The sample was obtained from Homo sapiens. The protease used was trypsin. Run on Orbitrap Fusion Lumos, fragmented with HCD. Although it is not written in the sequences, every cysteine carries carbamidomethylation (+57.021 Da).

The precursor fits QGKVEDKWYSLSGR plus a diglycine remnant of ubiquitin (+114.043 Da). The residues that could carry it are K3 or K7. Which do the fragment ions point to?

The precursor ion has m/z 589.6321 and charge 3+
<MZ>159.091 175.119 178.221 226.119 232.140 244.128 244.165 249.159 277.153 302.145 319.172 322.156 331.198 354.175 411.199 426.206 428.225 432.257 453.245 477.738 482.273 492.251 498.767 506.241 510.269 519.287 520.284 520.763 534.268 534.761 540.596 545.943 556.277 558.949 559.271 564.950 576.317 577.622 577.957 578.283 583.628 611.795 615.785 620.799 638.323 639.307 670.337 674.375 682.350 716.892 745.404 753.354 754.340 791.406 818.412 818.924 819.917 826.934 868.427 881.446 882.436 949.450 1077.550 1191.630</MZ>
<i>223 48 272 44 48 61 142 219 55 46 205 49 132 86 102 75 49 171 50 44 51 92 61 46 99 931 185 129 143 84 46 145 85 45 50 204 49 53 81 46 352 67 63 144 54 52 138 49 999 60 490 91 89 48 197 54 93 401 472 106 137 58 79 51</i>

The site is K3, that is, QGK[+114.0429]VEDKWYSLSGR. y_9++ at 556.277, y_10++ at 620.799 and y_11++ at 670.337 can be matched with the modification on K3, but not with it on K7.

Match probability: 0.99
Peak labels:
  175.119 y_1+
  232.140 y_2+
  319.172 y_3+
  432.257 y_4+
  519.287 y_5+
  682.350 y_6+
  868.427 y_7+
  498.767 y_8++
  556.277 y_9++
  620.799 y_10++
  670.337 y_11++
  791.406 y_12++
  819.917 y_13++
  428.225 b_3+
  302.145 y_3-NH3+
  426.206 y_7-NH3++
  611.795 y_10-H2O++
  411.199 b_3-NH3+
  510.269 b_4-NH3+
  638.323 b_5-H2O+
  639.307 b_5-NH3+
  753.354 b_6-H2O+
  754.340 b_6-NH3+
  881.446 b_7-H2O+
  882.436 b_7-NH3+
  534.268 b_8-H2O++
  534.761 b_8-NH3++
  583.628 precursor-H2O+++
  244.128 internal-DK
  159.091 imm. W